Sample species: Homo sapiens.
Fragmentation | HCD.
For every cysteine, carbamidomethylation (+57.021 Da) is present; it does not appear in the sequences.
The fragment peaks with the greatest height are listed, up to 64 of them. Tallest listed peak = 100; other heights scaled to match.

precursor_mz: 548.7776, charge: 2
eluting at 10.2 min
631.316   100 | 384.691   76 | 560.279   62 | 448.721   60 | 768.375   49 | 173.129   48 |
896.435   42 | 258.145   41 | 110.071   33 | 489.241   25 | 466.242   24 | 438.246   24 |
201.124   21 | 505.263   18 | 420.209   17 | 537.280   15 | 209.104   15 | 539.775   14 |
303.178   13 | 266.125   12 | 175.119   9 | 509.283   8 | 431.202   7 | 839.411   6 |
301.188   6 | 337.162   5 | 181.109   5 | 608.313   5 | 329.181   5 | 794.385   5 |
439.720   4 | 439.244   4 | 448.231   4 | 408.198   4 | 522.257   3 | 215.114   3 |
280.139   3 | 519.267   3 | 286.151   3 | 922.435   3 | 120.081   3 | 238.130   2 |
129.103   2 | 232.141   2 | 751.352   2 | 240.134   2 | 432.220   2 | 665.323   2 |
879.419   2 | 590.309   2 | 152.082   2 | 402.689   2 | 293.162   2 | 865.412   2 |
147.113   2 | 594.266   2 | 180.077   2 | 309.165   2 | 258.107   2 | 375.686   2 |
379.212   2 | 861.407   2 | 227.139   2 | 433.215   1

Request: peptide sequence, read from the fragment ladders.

The precursor ion (m/z 548.7776, charge 2+) has a neutral mass of 1095.541 Da.

y series, C-terminal end first, starting from the mass of water plus a proton (19.018):
y1 175.119: +156.101 = R
y2 232.141: +57.022 = G
y3 303.178: +71.037 = A
y4 432.220: +129.042 = E
y5 489.241: +57.021 = G
y6 560.279: +71.038 = A
y7 631.316: +71.037 = A
y8 768.375: +137.059 = H
y9 839.411: +71.036 = A
y10 896.435: +57.024 = G
Mass difference, last y ion to MH+: 200.11 = possibly L/I + S, or T + V (order not shown)

Series: b; read from: N-terminus; start: a proton (1.007):
b2 201.124: +200.117 = possibly L/I + S, or T + V (order not shown)
b3 258.145: +57.021 = G
b4 329.181: +71.036 = A
b5 466.242: +137.061 = H
b6 537.280: +71.038 = A
b7 608.313: +71.033 = A
b? 794.385: +186.072 = possibly W, or A + D, or E + G (order not shown)
b? 865.412: +71.027 = A
b? 922.435: +57.023 = G
From the last b ion to the whole peptide (MH+ - H2O): 156.10 = R

Sequence with mass gaps: (200.117 Da)GAHAAGEAGR.

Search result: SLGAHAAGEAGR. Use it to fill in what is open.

200.117 = SL (calculated 200.116)
Total: 1095.542 Da calculated, 1095.541 Da from the precursor.

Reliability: firm, 99%
Marked peaks: imm(H) = 110.07 | a2 = 173.13 | y1 = 175.12 | internal AH-CO = 181.11 | b2 = 201.12 | internal AH = 209.10 | y2-NH3 = 215.11 | y2 = 232.14 | b3-H2O = 240.13 | internal AGE = 258.11 | b3 = 258.15 | internal GAH = 266.13 | internal AHA = 280.14 | y3-NH3 = 286.15 | a4 = 301.19 | y3 = 303.18 | b4 = 329.18 | internal GAHA = 337.16 | y8-H2O^2+ = 375.69 | internal LGAH = 379.21 | y8^2+ = 384.69 | y9^2+ = 420.21 | y4 = 432.22 | b10^2+ = 433.22 | a5 = 438.25 | y10-H2O^2+ = 439.72 | b5-H2O = 448.23 | y10^2+ = 448.72 | b5 = 466.24 | y5 = 489.24 | y11^2+ = 505.26 | a6 = 509.28 | b6-H2O = 519.27 | b6 = 537.28 | precursor-H2O^2+ = 539.78 | y6 = 560.28 | b7-H2O = 590.31 | b7 = 608.31 | y7 = 631.32 | y8-NH3 = 751.35 | y8 = 768.38 | b9 = 794.39 | y9 = 839.41 | b10 = 865.41 | y10 = 896.44 | b11 = 922.44